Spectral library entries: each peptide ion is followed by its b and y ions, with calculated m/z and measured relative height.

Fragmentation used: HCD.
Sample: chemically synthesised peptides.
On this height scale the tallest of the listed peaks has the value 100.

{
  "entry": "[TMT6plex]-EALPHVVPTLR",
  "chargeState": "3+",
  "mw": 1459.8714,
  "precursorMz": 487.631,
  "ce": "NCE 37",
  "mass": [175.1190, 288.2030, 359.2128, 389.2265, 411.2532, 430.2499, 438.7607, 459.7796, 486.3035, 488.2949, 543.3340, 585.3719, 640.3867, 684.4403, 777.4457, 821.4992, 918.5519],
  "RelativeIntensity": [9, 1, 5, 23, 2, 26, 3, 1, 31, 2, 100, 28, 11, 27, 4, 7, 3],
  "label": ["y1", "y2", "b1", "b5 2+", "y7 2+", "b2", "b6 2+", "y8 2+", "y4", "b7 2+", "b3", "y5", "b4", "y6", "b5", "y7", "y8"]
}

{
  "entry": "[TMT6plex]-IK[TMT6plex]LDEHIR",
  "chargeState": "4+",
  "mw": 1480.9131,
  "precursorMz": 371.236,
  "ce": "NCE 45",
  "mass": [175.1190, 213.1346, 288.2030, 343.2543, 350.7597, 407.3018, 425.2619, 464.8152, 554.3045, 669.3315, 700.5121, 782.4155],
  "RelativeIntensity": [100, 27, 78, 33, 27, 3, 20, 15, 7, 5, 1, 2],
  "label": ["y1", "y3 2+", "y2", "b1", "b2 2+", "b3 2+", "y3", "b4 2+", "y4", "y5", "b2", "y6"]
}

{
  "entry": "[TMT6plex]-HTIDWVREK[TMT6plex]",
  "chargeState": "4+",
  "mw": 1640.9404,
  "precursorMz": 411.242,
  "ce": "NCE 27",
  "mass": [184.1182, 234.6420, 291.1841, 331.2133, 348.6975, 367.2291, 376.2757, 380.7476, 422.8979, 468.2768, 473.7872, 505.3183, 531.3007, 587.8427, 638.3666, 696.3878],
  "RelativeIntensity": [6, 8, 2, 1, 6, 19, 4, 8, 2, 16, 30, 2, 100, 18, 5, 2],
  "label": ["b1 2+", "b2 2+", "b3 2+", "y3 2+", "b4 2+", "b1", "y1", "y4 2+", "b8 3+", "b2", "y5 2+", "y2", "y6 2+", "y7 2+", "y8 2+", "b4"]
}

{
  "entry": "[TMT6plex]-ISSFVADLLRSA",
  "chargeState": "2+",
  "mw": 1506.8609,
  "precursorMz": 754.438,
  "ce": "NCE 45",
  "mass": [177.0870, 333.1881, 343.2543, 430.2863, 517.3184, 559.3562, 664.3867, 674.3832, 763.4551, 834.4922, 844.4887, 949.5192, 1062.6033, 1165.6212],
  "RelativeIntensity": [8, 17, 54, 29, 57, 100, 91, 12, 32, 16, 9, 95, 11, 9],
  "label": ["y2", "y3", "b1", "b2", "b3", "y5", "b4", "y6", "b5", "b6", "y8", "b7", "b8", "y11"]
}

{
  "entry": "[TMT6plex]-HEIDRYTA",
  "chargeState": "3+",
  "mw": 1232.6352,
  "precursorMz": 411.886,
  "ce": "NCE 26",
  "mass": [184.1182, 191.1026, 248.6395, 305.1815, 362.6950, 367.2291, 440.7455, 496.2717, 510.2671, 522.2772, 572.8011, 625.2940, 724.3827, 738.3781, 867.4207],
  "RelativeIntensity": [29, 8, 34, 5, 4, 94, 23, 72, 16, 10, 13, 100, 4, 47, 15],
  "label": ["b1 2+", "y2", "b2 2+", "b3 2+", "b4 2+", "b1", "b5 2+", "b2", "y4", "b6 2+", "b7 2+", "y5", "b4", "y6", "y7"]
}

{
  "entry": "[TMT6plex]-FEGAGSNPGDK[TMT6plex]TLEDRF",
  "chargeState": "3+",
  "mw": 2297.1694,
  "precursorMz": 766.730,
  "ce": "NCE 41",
  "mass": [166.0863, 322.1874, 377.2386, 437.2143, 506.2812, 563.3027, 566.2569, 569.3269, 634.3398, 679.3409, 691.3613, 703.8775, 778.3933, 780.3887, 892.4362, 931.4885, 989.4890, 1137.6465, 1161.5374, 1252.6735, 1406.7477],
  "RelativeIntensity": [7, 100, 43, 34, 47, 36, 6, 24, 28, 10, 29, 12, 25, 11, 40, 6, 8, 11, 15, 5, 10],
  "label": ["y1", "y2", "b1", "y3", "b2", "b3", "y4", "y7 2+", "b4", "y5", "b5", "y10 2+", "b6", "y6", "b7", "b14 2+", "b8", "y7", "b10", "y8", "y10"]
}

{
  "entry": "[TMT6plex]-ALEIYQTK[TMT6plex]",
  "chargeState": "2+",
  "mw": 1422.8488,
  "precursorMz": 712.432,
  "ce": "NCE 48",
  "mass": [301.2073, 376.2757, 414.2914, 477.3234, 543.3340, 605.3820, 656.4180, 768.4453, 819.4814, 881.5294, 947.5400, 1010.5720],
  "RelativeIntensity": [84, 25, 47, 19, 100, 8, 21, 8, 5, 2, 2, 1],
  "label": ["b1", "y1", "b2", "y2", "b3", "y3", "b4", "y4", "b5", "y5", "b6", "y6"]
}

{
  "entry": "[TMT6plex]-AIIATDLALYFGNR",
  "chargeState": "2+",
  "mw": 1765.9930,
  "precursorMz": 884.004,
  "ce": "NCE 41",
  "mass": [175.1190, 289.1619, 301.2073, 346.1833, 414.2914, 493.2518, 527.3754, 598.4125, 656.3151, 677.3617, 699.4603, 769.3992, 814.4872, 840.4363, 927.5712, 953.5203, 998.6083, 1068.5472, 1111.6924, 1169.5950, 1240.6321, 1353.7162, 1466.8002],
  "RelativeIntensity": [25, 4, 100, 8, 62, 9, 32, 18, 8, 1, 5, 6, 51, 7, 16, 49, 19, 6, 4, 7, 15, 12, 6],
  "label": ["y1", "y2", "b1", "y3", "b2", "y4", "b3", "b4", "y5", "y12 2+", "b5", "y6", "b6", "y7", "b7", "y8", "b8", "y9", "b9", "y10", "y11", "y12", "y13"]
}

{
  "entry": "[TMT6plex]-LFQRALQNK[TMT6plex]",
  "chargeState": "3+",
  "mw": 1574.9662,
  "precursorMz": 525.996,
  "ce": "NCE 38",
  "mass": [343.2543, 376.2757, 387.7448, 423.2634, 479.8034, 490.3227, 543.8347, 600.8561, 617.3669, 618.3773, 731.4613, 802.4984, 958.6036],
  "RelativeIntensity": [38, 47, 20, 4, 8, 100, 10, 4, 27, 70, 16, 16, 2],
  "label": ["b1", "y1", "b4 2+", "b5 2+", "y6 2+", "b2", "b7 2+", "b8 2+", "y8 2+", "y3", "y4", "y5", "b6"]
}

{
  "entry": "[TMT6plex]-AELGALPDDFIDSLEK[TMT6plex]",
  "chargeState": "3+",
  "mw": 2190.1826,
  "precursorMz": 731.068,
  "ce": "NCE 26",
  "mass": [376.2757, 467.2764, 505.3183, 543.3340, 618.4024, 671.3926, 704.3639, 705.4344, 784.4766, 820.4614, 933.5454, 996.5563, 1080.6139, 1111.5833, 1258.6517, 1371.7357],
  "RelativeIntensity": [37, 3, 75, 3, 19, 23, 10, 21, 100, 51, 8, 3, 2, 18, 18, 2],
  "label": ["y1", "y6 2+", "y2", "b3", "y3", "b5", "y10 2+", "y4", "b6", "y5", "y6", "b8", "y7", "b9", "b10", "b11"]
}

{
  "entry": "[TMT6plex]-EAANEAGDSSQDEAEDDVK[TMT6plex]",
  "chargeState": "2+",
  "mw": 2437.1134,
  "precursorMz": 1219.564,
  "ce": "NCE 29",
  "mass": [359.2128, 376.2757, 430.2499, 475.3441, 501.2870, 590.3711, 615.3300, 705.3980, 744.3726, 815.4097, 834.4406, 872.4312, 905.4777, 987.4581, 1034.5204, 1040.4612, 1074.4901, 1149.5472, 1161.5221, 1289.5807, 1364.6379, 1404.6077, 1451.6699, 1533.6503, 1566.6969, 1604.6874, 1623.7183, 1694.7555, 1733.7300, 1823.7980, 1848.7568, 1937.8409, 1963.7838],
  "RelativeIntensity": [27, 60, 21, 100, 26, 59, 20, 22, 48, 37, 13, 10, 22, 99, 47, 3, 14, 13, 23, 10, 12, 44, 72, 16, 7, 8, 21, 20, 8, 5, 24, 7, 29],
  "label": ["b1", "y1", "b2", "y2", "b3", "y3", "b4", "y4", "b5", "b6", "y5", "b7", "y6", "b8", "y7", "y18 2+", "b9", "y8", "b10", "b11", "y10", "b12", "y11", "b13", "y12", "b14", "y13", "y14", "b15", "y15", "b16", "y16", "b17"]
}